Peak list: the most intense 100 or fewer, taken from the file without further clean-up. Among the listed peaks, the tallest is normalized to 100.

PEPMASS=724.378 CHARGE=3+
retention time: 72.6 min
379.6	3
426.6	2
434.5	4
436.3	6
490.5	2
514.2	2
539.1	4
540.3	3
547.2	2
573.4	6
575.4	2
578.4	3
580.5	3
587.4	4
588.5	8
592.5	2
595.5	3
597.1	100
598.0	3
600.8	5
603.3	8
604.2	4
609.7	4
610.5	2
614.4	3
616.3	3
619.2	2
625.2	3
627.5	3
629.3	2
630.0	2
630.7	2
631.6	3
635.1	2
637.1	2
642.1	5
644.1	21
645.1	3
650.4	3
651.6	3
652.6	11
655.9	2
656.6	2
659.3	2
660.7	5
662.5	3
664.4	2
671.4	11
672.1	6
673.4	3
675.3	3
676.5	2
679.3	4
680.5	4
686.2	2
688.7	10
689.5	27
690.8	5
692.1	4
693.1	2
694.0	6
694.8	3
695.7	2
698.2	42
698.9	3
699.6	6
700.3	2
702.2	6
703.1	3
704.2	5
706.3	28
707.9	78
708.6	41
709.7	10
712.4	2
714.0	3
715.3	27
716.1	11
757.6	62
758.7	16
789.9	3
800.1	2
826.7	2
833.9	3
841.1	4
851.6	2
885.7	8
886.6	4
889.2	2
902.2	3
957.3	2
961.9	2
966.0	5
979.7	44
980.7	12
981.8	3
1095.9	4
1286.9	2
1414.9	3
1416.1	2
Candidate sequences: no confident match

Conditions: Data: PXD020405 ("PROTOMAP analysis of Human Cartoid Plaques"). The sample derives from Homo sapiens. Sample details: material: carotid atherosclerotic plaque tissue; clinical group: carotid atherosclerosis; method: SDS-PAGE in-gel tryptic digest, label-free LC-MS/MS; fraction: gel band 10. Protease: trypsin. Peptides were fragmented with CID. Expect fragment mass errors of up to 0.5 m/z.